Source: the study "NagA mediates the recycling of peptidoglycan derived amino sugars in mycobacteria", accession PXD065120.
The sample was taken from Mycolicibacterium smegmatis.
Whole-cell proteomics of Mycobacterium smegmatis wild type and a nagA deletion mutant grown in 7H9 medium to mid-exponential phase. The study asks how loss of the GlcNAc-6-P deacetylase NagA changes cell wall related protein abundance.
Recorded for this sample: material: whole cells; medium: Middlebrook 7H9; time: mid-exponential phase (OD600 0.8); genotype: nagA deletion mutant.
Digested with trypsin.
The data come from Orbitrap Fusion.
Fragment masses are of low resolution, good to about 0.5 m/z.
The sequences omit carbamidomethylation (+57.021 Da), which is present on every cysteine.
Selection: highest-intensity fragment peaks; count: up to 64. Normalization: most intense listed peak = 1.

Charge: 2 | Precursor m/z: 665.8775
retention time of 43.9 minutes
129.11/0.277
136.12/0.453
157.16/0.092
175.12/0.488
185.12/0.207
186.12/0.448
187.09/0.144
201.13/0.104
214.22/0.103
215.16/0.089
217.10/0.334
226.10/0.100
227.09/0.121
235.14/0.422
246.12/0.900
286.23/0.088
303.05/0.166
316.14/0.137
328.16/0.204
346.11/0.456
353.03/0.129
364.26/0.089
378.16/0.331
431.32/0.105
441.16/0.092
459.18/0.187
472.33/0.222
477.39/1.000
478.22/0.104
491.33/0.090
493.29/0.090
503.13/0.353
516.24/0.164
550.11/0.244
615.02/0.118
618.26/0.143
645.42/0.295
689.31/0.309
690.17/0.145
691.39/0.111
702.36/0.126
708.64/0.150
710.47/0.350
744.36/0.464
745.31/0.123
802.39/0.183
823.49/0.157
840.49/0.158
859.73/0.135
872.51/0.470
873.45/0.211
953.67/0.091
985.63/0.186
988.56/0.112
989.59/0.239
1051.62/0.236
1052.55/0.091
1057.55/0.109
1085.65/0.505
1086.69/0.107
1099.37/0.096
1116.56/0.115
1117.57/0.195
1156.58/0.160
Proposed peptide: YVDLIVRPEAR
Reliability: 99%
Modifications: none | Molecular formula: C60H99N17O17 | Mass error: -0.0 ppm | Explained intensity: 36% | Backbone bonds with an ion: 6 of 10 | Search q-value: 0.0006 | Observed mass: 1329.740 Da | Order taken from the database: Y1-D3, V6-R7, P8-E9
Marked peaks: 157.16 y1-H2O, 175.12 y1, 235.14 a2, 246.12 y2, 364.26 y6(2+), 378.16 b3, 472.33 y4, 477.39 y8(2+), 491.33 b4, 823.49 y7-NH3, 840.49 y7, 953.67 y8, 1051.62 y9-NH3, 1052.55 y9-NH3 iso1, 1085.65 b9, 1086.69 b9 iso1, 1156.58 b10